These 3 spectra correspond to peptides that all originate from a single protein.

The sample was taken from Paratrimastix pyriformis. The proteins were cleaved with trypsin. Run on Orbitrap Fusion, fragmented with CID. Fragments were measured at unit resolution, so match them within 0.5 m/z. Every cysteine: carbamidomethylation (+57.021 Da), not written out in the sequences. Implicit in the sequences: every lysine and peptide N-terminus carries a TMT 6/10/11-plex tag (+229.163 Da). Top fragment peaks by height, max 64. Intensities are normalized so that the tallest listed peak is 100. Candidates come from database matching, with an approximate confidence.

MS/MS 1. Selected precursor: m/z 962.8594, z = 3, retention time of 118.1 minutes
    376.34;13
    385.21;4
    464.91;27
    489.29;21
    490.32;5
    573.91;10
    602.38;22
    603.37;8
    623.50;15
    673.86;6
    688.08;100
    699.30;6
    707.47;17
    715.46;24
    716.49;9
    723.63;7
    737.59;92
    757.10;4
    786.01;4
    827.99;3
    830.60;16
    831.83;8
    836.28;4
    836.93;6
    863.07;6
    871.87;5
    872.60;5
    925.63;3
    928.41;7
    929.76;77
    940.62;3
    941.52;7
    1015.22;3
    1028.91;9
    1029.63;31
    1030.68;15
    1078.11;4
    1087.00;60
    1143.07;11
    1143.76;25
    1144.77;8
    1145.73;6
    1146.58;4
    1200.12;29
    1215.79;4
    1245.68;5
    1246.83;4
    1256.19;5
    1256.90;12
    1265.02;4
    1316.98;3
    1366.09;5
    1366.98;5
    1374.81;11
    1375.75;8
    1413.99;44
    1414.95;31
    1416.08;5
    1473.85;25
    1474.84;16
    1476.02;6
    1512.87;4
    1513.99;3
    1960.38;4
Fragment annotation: {"376.34": "y1+ +K", "489.29": "y2+ +I", "602.38": "y3+ +I", "715.46": "y4+ +I", "830.60": "y5+ +D", "1029.63": "y7+ +AQ", "1215.79": "y9+ +AD", "1316.98": "y10+ +T", "1413.99": "y11+ +P", "707.47": "y11++", "1512.87": "y12+ +V", "757.10": "y12++", "1265.02": "y22++", "928.41": "b7+", "464.91": "b7++", "573.91": "b9++ +AF", "1245.68": "b10+ +V", "623.50": "b10++", "1374.81": "b11+ +E", "688.08": "b11++", "1473.85": "b12+ +V", "737.59": "b12++", "786.01": "b13++ +P", "871.87": "b15++ +TA", "929.76": "b16++ +D", "1087.00": "b19++ +AQD", "1143.07": "b20++ +I", "940.62": "y6-H2O+", "1028.91": "b18++ or y17-H2O++", "490.32": "y2+ 13C", "603.37": "y3+ 13C", "716.49": "y4+ 13C", "1030.68": "y7+ 13C", "1246.83": "b10+ 13C", "1375.75": "b11+ 13C", "1414.95": "y11+ 13C", "1474.84": "b12+ 13C", "1513.99": "y12+ 13C"}
Assignment: EGRPSGDAFVEVPTADAQDIIIK, probability 0.99

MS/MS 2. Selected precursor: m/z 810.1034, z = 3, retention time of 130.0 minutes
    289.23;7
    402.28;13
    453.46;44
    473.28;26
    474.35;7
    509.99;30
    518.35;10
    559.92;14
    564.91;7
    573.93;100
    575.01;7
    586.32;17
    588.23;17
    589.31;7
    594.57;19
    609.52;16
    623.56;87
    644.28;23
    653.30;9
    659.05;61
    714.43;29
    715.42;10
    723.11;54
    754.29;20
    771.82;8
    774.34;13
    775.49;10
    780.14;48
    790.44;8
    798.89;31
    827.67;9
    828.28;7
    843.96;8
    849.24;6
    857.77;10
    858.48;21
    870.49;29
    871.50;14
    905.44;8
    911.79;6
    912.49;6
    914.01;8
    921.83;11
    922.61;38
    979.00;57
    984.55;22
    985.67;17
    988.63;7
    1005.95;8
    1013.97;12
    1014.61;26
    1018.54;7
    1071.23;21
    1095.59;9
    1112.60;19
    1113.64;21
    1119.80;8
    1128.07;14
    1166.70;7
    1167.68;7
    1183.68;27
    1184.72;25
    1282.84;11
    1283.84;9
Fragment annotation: {"289.23": "y2+ +NR", "402.28": "y3+ +L", "473.28": "y4+ +A", "586.32": "y5+ +I", "714.43": "y6+ +Q", "870.49": "y8+ +GV", "984.55": "y9+ +N", "1112.60": "y10+ +Q", "1183.68": "y11+ +A", "1282.84": "y12+ +V", "653.30": "b3+ +EFF", "790.44": "b4+ +H", "905.44": "b5+ +D", "453.46": "b5++", "1018.54": "b6+ +L", "509.99": "b6++", "573.93": "b7++ +Q", "623.56": "b8++ +V", "659.05": "b9++ +A", "723.11": "b10++ +Q", "780.14": "b11++ +N", "921.83": "b14++ +GVQ", "979.00": "b15++ +I", "1013.97": "b16++ +A", "1128.07": "b18++ +LN", "1095.59": "y10-NH3+", "1166.70": "y11-NH3+", "474.35": "y4+ 13C", "715.42": "y6+ 13C", "871.50": "y8+ 13C", "985.67": "y9+ 13C", "1167.68": "y11-NH3+ 13C", "1184.72": "y11+ 13C", "1283.84": "y12+ 13C"}
Assignment: EFFHDLQVAQNGVQIALNR, probability 0.99

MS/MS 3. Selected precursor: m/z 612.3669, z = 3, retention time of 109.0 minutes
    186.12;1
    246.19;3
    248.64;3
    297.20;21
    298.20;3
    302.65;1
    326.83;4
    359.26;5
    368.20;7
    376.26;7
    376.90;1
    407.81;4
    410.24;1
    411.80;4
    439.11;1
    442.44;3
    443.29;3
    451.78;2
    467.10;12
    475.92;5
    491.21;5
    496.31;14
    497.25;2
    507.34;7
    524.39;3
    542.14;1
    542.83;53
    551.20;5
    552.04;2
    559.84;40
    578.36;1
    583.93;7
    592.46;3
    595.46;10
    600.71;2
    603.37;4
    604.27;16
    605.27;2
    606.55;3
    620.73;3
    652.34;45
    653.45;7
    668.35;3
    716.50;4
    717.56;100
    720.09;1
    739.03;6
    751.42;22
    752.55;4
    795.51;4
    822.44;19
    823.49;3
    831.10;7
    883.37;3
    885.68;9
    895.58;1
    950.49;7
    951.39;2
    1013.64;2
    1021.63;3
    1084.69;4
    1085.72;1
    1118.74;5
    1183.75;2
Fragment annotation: {"246.19": "y2+ +AR", "359.26": "y3+ +I", "496.31": "y4+ +H", "248.64": "y4++", "595.46": "y5+ +V", "652.34": "y6+ +G", "326.83": "y6++", "751.42": "y7+ +V", "376.26": "y7++", "822.44": "y8+ +A", "411.80": "y8++", "950.49": "y9+ +Q", "475.92": "y9++", "1021.63": "y10+ +A", "1118.74": "y11+ +P", "559.84": "y11++", "491.21": "b2+ +NF", "604.27": "b3+ +L", "717.56": "b4+ +L", "885.68": "b6+ +PA", "1013.64": "b7+ +Q", "507.34": "b7++", "1084.69": "b8+ +A", "542.83": "b8++", "1183.75": "b9+ +V", "592.46": "b9++", "739.03": "b12++ +GVH", "795.51": "b13++ +I", "831.10": "b14++ +A", "467.10": "y9-H2O++ or y9-NH3++", "606.55": "p-H2O+++", "497.25": "y4+ 13C", "605.27": "b3+ 13C", "653.45": "y6+ 13C", "752.55": "y7+ 13C", "823.49": "y8+ 13C", "951.39": "y9+ 13C", "1085.72": "b8+ 13C"}
Assignment: NFLLPAQAVGVHIAR, probability 0.99

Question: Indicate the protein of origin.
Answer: Epithelial splicing regulatory protein 2 (PAPYR_3049, A0ABQ8UNQ8).

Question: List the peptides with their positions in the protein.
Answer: EFFHDLQVAQNGVQIALNR (293-311), NFLLPAQAVGVHIAR (395-409), EGRPSGDAFVEVPTADAQDIIIK (412-434).

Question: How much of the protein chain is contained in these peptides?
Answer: Coverage 8% (57/754 residues).